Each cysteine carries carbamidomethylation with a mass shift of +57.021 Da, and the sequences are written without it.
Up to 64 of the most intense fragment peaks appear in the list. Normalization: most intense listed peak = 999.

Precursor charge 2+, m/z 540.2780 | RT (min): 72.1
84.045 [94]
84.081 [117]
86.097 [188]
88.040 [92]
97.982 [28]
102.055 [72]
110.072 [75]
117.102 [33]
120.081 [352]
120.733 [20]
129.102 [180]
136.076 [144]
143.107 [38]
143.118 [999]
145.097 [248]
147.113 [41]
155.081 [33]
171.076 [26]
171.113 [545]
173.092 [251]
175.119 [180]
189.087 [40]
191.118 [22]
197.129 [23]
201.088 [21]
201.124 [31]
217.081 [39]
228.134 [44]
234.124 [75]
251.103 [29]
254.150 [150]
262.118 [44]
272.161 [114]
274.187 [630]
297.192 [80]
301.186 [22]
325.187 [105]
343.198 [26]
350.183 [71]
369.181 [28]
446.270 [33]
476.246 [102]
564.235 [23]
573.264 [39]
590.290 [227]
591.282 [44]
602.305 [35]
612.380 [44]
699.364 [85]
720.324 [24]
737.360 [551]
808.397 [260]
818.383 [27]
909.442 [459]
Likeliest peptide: AVTAFNSDVR - 99%
Mods: none
Formula: C46H74N14O16
Calculated mass: 1078.5407 Da
Precursor error: +0.7 ppm
Share of listed intensity explained: 76%
Bond coverage: 7 of 9
Peak labels: 143.118 -> a2 | 274.187 -> y2 | 737.360 -> y6 | 171.113 -> b2 | 909.442 -> y8 | 120.081 -> F immonium | 808.397 -> y7 | 173.092 -> internal TA | 145.097 -> internal TA-CO | 590.290 -> y5 | 175.119 -> y1 | 254.150 -> b3-H2O | 272.161 -> b3 | 325.187 -> b4-H2O | 476.246 -> y4 | 88.040 -> D immonium | 234.124 -> internal FN-CO | 262.118 -> internal FN | 573.264 -> y5-NH3 | 155.081 -> internal TA-H2O | 201.124 -> internal VT | 369.181 -> y6++ | 343.198 -> b4 | 720.324 -> y6-NH3

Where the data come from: Species of origin: Caenorhabditis elegans. Proteins were proteolysed with trypsin. Fragmentation: HCD; instrument: Q Exactive HF.